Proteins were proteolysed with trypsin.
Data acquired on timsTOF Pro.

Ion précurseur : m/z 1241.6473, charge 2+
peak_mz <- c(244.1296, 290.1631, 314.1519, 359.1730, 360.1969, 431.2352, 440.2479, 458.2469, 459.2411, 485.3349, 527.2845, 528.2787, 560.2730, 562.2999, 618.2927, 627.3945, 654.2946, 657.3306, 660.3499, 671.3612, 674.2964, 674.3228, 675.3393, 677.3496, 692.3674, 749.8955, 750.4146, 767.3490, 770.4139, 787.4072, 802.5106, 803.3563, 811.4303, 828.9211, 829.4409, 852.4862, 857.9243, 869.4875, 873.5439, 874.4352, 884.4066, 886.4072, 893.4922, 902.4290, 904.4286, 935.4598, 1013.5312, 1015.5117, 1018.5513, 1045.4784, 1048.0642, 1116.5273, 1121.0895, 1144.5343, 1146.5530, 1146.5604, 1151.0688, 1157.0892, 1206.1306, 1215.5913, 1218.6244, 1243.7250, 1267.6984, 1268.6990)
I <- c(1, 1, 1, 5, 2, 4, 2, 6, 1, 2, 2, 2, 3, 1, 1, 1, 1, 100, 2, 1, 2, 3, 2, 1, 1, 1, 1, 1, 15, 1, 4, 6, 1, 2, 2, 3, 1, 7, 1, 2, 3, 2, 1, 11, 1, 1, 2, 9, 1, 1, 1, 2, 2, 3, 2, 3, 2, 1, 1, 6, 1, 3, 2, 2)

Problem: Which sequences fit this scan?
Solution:
1) NMIVTDEVIEAPTSLVIPEAANR (99%)

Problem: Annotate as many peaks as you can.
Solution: 359.1730: b3+ | 360.1969: y3+ | 431.2352: y4+ | 458.2469: b4+ | 560.2730: y5+ | 657.3306: y6+ | 674.3228: b6+ | 770.4139: y7+ | 803.3563: b7+ | 869.4875: y8+ | 874.4352: a8+ | 884.4066: b8-H2O+ | 902.4290: b8+ | 1015.5117: b9+ | 1144.5343: b10+ | 1215.5913: b11+ | 1267.6984: y12+ | 1268.6990: y12+ iso1

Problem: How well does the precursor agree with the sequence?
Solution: Calculation gives m/z 1241.6465, hence an error of +0.6 ppm.

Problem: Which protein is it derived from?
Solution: N-succinylornithine carbamoyltransferase (argF', A0A412ZH87), residues 283 to 305.

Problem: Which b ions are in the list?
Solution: b3, b4, b6, b7, b8, b9, b10 and b11.

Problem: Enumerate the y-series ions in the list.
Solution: y3, y4, y5, y6, y7, y8 and y12.